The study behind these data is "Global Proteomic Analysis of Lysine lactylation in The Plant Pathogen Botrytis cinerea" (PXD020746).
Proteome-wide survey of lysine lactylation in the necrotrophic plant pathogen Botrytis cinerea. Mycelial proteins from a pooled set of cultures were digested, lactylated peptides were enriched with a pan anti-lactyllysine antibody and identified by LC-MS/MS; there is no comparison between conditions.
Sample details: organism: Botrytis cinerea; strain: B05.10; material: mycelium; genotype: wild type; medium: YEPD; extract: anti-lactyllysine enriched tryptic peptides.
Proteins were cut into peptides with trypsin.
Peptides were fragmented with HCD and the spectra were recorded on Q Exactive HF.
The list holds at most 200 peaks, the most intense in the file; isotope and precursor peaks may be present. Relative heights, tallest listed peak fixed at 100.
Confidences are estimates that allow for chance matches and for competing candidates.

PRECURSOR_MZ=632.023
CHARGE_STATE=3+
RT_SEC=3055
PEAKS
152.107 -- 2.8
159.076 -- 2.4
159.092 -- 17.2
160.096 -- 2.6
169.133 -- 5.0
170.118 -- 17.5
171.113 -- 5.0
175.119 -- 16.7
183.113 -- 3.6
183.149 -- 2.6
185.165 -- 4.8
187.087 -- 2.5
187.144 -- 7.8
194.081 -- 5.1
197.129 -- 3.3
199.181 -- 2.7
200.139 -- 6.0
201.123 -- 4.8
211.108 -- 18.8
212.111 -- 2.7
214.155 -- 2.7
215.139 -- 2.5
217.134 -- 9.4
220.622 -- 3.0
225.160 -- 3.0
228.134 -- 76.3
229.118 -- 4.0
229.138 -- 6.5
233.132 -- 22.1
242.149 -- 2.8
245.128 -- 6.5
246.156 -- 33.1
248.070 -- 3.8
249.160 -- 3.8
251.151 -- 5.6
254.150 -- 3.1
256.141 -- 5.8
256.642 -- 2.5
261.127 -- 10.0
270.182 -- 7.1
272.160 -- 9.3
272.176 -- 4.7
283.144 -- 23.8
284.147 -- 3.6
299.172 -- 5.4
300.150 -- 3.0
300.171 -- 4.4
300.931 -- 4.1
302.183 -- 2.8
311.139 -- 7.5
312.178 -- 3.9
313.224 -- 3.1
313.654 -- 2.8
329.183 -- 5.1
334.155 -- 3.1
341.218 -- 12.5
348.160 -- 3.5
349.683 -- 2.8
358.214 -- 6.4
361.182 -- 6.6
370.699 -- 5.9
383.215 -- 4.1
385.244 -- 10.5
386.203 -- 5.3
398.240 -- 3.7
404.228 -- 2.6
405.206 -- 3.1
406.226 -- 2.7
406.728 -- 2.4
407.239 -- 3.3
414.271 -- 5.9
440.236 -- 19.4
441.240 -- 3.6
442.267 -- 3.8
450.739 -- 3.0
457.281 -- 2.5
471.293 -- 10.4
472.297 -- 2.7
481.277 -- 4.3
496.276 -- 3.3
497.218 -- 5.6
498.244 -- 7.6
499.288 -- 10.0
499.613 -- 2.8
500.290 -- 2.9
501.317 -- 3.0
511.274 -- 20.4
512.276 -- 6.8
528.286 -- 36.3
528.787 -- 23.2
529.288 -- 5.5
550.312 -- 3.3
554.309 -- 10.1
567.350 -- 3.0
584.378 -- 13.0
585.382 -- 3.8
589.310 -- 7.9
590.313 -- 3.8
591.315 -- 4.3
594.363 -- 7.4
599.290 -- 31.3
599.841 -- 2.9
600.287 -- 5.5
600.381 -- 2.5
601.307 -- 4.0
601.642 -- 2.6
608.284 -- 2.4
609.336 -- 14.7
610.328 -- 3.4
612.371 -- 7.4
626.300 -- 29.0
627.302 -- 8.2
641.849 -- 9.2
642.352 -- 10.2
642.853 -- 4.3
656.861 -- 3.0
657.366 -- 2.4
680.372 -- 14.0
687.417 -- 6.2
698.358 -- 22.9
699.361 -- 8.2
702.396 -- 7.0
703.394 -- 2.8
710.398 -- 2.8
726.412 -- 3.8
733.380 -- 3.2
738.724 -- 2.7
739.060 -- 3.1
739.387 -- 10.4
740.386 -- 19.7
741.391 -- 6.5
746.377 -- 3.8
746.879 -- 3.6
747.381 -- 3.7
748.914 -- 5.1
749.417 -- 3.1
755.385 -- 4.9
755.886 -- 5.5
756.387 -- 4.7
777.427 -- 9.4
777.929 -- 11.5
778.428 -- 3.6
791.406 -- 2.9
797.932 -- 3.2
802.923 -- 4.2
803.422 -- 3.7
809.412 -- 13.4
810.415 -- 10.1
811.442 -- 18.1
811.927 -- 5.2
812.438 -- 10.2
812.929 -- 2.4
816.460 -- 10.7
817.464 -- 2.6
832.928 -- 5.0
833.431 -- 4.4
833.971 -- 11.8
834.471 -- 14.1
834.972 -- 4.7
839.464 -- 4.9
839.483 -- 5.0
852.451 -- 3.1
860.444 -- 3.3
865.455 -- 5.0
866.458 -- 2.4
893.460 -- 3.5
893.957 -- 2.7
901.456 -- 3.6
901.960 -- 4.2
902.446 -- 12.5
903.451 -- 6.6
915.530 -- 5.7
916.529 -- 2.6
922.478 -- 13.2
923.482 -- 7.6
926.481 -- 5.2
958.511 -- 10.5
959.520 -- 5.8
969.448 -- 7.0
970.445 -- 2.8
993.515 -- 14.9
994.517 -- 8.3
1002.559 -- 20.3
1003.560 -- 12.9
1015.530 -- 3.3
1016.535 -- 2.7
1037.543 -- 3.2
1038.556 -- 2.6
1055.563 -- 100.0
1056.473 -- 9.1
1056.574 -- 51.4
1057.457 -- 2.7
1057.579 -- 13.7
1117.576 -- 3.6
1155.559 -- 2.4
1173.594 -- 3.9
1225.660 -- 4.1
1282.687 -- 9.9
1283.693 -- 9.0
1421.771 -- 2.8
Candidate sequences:
- VQLGK(hib)GGIPFLVTHDAR (confidence 90%)
Calculated mass: 1893.0472 Da
Matched intensity: 50%
Backbone bonds with an ion: 15 of 16
Observed mass: 1893.047 Da
Residues whose order the peaks leave open: V1-Q2
Labelled peaks: 171.113 [int. LG], 175.119 [y1], 183.113 [int. VT-18], 200.139 [a2], 201.123 [int. VT], 211.108 [b2-17], 212.111 [b2-17 M+1], 214.155 [int. QL-28], 217.134 [int. PF-28], 228.134 [b2], 229.138 [b2 M+1], 242.149 [int. QL], 245.128 [int. PF], 246.156 [y2], 272.160 [int. GK(hib)], 299.172 [int. QLG], 300.150 [y5^2], 313.224 [a3], 329.183 [int. GK(hib)G], 341.218 [b3], 349.683 [y6^2], 358.214 [int. IPF], 361.182 [y3], 385.244 [int. LGK(hib)], 386.203 [int. GK(hib)GG], 398.240 [b4], 406.226 [y7^2], 406.728 [y7^2 M+1], 442.267 [int. LGK(hib)G], 457.281 [int. PFLV], 471.293 [int. IPFL], 472.297 [int. IPFL M+1], 498.244 [y4], 528.286 [y9^2], 528.787 [y9^2 M+1], 529.288 [y9^2 M+2], 584.378 [a5], 585.382 [a5 M+1], 594.363 [b5-18], 599.290 [y5], 612.371 [b5], 641.849 [y12^2], 642.352 [y12^2 M+1], 642.853 [y12^2 M+2], 698.358 [y6], 699.361 [y6 M+1], 726.412 [b7], 748.914 [y13^2], 749.417 [y13^2 M+1], 777.427 [y14^2], 777.929 [y14^2 M+1], 778.428 [y14^2 M+2], 811.442 [y7], 812.438 [y7 M+1], 833.971 [y15^2], 834.471 [y15^2 M+1], 834.972 [y15^2 M+2], 958.511 [y8], 959.520 [y8 M+1], 1037.543 [y9-18], 1038.556 [y9-18 M+1], 1055.563 [y9], 1056.574 [y9 M+1], 1057.579 [y9 M+2], 1225.660 [y11], 1282.687 [y12], 1283.693 [y12 M+1]